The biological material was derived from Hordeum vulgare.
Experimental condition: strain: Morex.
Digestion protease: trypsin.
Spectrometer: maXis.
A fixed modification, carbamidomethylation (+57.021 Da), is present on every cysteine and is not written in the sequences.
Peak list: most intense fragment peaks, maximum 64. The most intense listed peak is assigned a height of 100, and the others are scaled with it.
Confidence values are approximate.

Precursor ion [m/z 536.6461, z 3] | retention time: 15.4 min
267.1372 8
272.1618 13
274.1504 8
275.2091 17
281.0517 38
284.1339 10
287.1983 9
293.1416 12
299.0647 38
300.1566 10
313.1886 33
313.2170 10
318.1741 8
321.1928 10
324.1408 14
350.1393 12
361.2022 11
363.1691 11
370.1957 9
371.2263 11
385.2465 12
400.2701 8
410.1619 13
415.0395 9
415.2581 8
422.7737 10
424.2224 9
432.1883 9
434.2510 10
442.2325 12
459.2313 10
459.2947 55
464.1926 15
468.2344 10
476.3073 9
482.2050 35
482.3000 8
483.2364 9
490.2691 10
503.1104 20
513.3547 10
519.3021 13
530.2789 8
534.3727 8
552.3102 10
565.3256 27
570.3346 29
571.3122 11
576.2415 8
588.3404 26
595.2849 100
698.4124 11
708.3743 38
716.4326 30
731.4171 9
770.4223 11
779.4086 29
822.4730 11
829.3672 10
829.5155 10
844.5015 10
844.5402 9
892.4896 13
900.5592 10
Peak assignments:
y2 +KK: 275.2091
y4 +PS: 459.2947
y5 +E: 588.3404
y6 +K: 716.4326
y7 +L: 829.5155
y7++: 415.2581
y8 +A: 900.5592
b5: 482.2050
b6 +L: 595.2849
b7 +L: 708.3743
b8 +A: 779.4086
b9 +L: 892.4896
b14++: 731.4171
y5-H2O: 570.3346
y5-NH3: 571.3122
y6-H2O: 698.4124
b5-H2O: 464.1926
int. SAL: 272.1618
int. PSK: 313.1886
int. SALL: 385.2465
int. KEPS: 442.2325
Sequence: HADSALLALKEPSKK
How sure: high, 99%
Formula: C71H122N20O22
Theoretical neutral mass: 1606.9043 Da
Mass error: +7.6 ppm
Share of listed intensity explained: 50%
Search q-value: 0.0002